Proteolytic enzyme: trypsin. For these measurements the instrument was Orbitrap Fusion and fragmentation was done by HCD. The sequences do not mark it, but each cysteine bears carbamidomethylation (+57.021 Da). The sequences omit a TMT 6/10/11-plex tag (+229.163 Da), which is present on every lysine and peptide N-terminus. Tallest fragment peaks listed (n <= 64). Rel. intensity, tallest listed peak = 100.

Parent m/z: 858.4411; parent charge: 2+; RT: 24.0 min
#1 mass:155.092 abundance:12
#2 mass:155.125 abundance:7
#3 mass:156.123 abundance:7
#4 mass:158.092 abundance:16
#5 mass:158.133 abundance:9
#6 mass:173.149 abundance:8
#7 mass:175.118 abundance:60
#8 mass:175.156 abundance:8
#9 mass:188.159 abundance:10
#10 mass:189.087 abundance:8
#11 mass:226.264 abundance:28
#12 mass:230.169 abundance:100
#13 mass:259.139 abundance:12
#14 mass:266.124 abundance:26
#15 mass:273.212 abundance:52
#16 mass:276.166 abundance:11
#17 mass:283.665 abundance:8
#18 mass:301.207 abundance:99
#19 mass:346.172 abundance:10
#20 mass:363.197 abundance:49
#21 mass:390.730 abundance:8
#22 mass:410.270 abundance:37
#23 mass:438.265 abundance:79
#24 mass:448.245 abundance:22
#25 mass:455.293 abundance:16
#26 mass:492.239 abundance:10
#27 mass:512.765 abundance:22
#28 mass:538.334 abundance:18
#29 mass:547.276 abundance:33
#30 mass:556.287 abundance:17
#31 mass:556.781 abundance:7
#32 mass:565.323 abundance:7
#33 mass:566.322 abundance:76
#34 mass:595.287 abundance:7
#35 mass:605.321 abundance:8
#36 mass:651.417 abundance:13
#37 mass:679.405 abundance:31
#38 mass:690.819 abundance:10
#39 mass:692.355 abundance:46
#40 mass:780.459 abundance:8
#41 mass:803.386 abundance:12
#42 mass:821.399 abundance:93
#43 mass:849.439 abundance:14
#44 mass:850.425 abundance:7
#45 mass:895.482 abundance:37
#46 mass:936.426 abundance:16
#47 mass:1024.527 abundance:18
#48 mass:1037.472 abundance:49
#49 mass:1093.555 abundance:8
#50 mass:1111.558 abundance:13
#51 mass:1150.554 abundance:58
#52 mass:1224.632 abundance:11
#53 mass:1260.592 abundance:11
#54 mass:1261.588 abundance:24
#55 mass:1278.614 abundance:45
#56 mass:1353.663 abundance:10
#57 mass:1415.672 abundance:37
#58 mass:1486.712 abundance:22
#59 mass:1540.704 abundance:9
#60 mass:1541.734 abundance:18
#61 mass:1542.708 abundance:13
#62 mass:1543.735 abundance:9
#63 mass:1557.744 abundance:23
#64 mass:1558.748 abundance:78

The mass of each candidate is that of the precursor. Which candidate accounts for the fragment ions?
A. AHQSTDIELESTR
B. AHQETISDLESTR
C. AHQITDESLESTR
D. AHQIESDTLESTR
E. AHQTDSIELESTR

Choice C (AHQITDESLESTR). How many b and y ions match? 16 for A, 16 for B, 24 for C, 21 for D and 16 for E.

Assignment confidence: almost certain, 99%
Assigned peaks: {"175.118": "y1+ +R", "276.166": "y2+ +T", "363.197": "y3+ +S", "492.239": "y4+ +E", "605.321": "y5+ +L", "692.355": "y6+ +S", "821.399": "y7+ +E", "936.426": "y8+ +D", "1037.472": "y9+ +T", "1150.554": "y10+ +I", "1278.614": "y11+ +Q", "1415.672": "y12+ +H", "301.207": "b1+ +A", "438.265": "b2+ +H", "566.322": "b3+ +Q", "679.405": "b4+ +I", "780.459": "b5+ +T", "895.482": "b6+ +D", "448.245": "b6++", "1024.527": "b7+ +E", "512.765": "b7++", "1111.558": "b8+ +S", "556.287": "b8++", "1224.632": "b9+ +L", "158.092": "y1-NH3+", "259.139": "y2-NH3+", "346.172": "y3-NH3+", "803.386": "y7-H2O+", "1260.592": "y11-H2O+", "1261.588": "y11-NH3+", "1093.555": "b8-H2O+", "547.276": "b8-H2O++", "273.212": "a1+", "410.270": "a2+", "538.334": "a3+", "651.417": "a4+", "849.439": "precursor-H2O++", "189.087": "int. ST", "266.124": "int. HQ", "230.169": "tag ion"}